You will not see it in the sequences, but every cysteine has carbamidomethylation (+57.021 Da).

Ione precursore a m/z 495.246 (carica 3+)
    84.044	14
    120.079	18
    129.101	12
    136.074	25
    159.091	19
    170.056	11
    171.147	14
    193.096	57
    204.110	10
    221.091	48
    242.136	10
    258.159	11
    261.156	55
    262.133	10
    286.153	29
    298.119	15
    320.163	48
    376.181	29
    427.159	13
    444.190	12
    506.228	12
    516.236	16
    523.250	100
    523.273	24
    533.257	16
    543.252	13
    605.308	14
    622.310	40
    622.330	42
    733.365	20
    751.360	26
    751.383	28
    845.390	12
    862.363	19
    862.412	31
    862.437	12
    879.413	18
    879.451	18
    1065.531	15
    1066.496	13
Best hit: GYVVWQEVFDNK (0.99)
Calculated monoisotopic mass: 1482.7143 Da
Cleavages seen: 9 of 11
Measured neutral mass: 1482.716 Da
Stretches of unproven order: G1-Y2, N11-K12
Peak assignments:
- 84.044: imm E-H2O
- 120.079: imm F
- 129.101: y1-H2O
- 136.074: imm Y
- 159.091: imm W
- 193.096: a2
- 221.091: b2
- 258.159: int. VW-CO
- 261.156: y2
- 262.133: y4++
- 286.153: int. VW
- 320.163: b3
- 376.181: y3
- 444.190: int. WQE
- 506.228: y4-NH3
- 523.250: y4
- 533.257: y8++
- 543.252: int. VWQE
- 605.308: b5
- 622.310: y5
- 733.365: b6
- 751.360: y6
- 845.390: b7-NH3
- 862.412: b7
- 879.413: y7

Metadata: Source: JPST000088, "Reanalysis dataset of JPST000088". Organism(s): Homo sapiens. Raw data were re-searched with three search engines and a combined score under target-decoy FDR control. Runs are repeated analyses of the same fibroblast line, with no experimental groups. Cleavage enzyme: trypsin. Instrument: TripleTOF 5600.